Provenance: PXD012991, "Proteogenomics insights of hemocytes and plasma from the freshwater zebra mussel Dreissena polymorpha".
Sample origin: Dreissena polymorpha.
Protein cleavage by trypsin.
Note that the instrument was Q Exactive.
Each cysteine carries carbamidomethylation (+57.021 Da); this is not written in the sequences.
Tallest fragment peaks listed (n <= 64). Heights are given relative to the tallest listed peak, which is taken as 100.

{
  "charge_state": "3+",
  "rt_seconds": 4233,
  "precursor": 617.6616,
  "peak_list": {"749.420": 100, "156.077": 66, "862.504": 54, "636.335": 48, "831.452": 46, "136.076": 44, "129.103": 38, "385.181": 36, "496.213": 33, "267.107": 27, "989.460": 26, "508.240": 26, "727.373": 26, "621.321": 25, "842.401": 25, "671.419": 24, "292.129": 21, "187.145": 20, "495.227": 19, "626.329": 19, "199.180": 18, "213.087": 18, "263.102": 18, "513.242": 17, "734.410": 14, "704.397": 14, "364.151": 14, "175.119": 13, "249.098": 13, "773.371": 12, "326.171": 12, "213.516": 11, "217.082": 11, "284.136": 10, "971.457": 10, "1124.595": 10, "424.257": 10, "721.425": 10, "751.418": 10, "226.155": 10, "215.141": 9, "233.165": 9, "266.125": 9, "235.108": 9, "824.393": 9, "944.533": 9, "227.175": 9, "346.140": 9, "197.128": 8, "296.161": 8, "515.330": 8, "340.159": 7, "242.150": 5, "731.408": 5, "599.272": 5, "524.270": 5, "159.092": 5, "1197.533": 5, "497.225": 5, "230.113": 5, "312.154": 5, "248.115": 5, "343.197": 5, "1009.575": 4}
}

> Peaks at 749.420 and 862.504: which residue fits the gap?
The gap amounts to 113.084; the matching residue is leucine or isoleucine (L/I) at residue mass 113.084.

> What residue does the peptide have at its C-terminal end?
H, histidine.

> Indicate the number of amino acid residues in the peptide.
Peptide length = 16 residues.

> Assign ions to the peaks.
156.077 -> y1 | 187.145 -> TL-28 internal | 197.128 -> TL-18 internal | 199.180 -> II-28 internal | 213.087 -> PD internal | 215.141 -> TL internal | 217.082 -> DT internal | 226.155 -> b2 | 227.175 -> II internal | 230.113 -> QT internal | 235.108 -> FD-28 internal | 242.150 -> LQ internal | 263.102 -> FD internal | 266.125 -> y2-18 | 267.107 -> y2-17 | 284.136 -> y2 | 296.161 -> PPT internal | 326.171 -> PDI internal | 343.197 -> TLQ internal | 346.140 -> FDT-18 internal | 364.151 -> FDT internal | 385.181 -> y3 | 424.257 -> b4 | 495.227 -> y4-18 | 496.213 -> y4-17 | 508.240 -> PPTPD internal | 513.242 -> y4 | 524.270 -> PTPDI internal | 621.321 -> PPTPDI internal | 626.329 -> y5 | 636.335 -> b6 | 721.425 -> a7 | 727.373 -> y6 | 731.408 -> b7-18 | 749.420 -> b7 | 824.393 -> y7-18 | 842.401 -> y7 | 862.504 -> b8 | 971.457 -> y8-18 | 989.460 -> y8 | 1009.575 -> b9 | 1124.595 -> b10

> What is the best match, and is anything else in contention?
- KPPTPDIIFDTLQTQH (confidence 99%)